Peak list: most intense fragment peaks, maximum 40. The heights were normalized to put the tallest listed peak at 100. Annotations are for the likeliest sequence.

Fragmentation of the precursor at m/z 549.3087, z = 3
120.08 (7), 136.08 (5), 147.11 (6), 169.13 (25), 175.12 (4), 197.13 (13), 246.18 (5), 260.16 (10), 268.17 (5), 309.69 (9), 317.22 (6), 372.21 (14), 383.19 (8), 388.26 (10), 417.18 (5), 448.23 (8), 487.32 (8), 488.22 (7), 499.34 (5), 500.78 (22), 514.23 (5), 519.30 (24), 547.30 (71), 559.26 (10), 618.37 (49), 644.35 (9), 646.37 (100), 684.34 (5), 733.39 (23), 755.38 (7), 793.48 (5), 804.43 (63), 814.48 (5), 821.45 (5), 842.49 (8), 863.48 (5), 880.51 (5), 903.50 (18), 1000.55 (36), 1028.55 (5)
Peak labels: 147.11 is y1, 246.18 is y2, 317.22 is y3, 388.26 is y4, 487.32 is y5, 618.37 is y6, 309.69 is y6++, 733.39 is y7, 804.43 is y8, 903.50 is y9, 1000.55 is y10, 500.78 is y10++, 448.23 is b4, 547.30 is b5, 646.37 is b6, 372.21 is b7++, 842.49 is b8, 1028.55 is b10, 519.30 is a5, 169.13 is int(VP-CO), 197.13 is int(VP), 268.17 is int(PVA), 383.19 is int(PVAD), 417.18 is int(VADM), 514.23 is int(PVADM), 120.08 is imm(F)
Assignment: SRGFVVPVADMVAAVK
P(correct): 0.99
Molecular formula: C74H124N20O20S
Calculated monoisotopic mass: 1644.9021 Da
Error: +1.3 ppm
Cleavages seen: 12 of 15
Precursor neutral mass: 1644.904 Da
Order not shown by the fragments: S1-F4

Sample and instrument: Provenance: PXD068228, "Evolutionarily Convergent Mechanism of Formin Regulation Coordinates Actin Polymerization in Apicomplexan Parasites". Organism of origin: Toxoplasma gondii ME49. The sample: strain: ME49; extract: in-gel tryptic digest. Enzymatic digestion was performed using trypsin. Instrument of acquisition: Orbitrap Eclipse.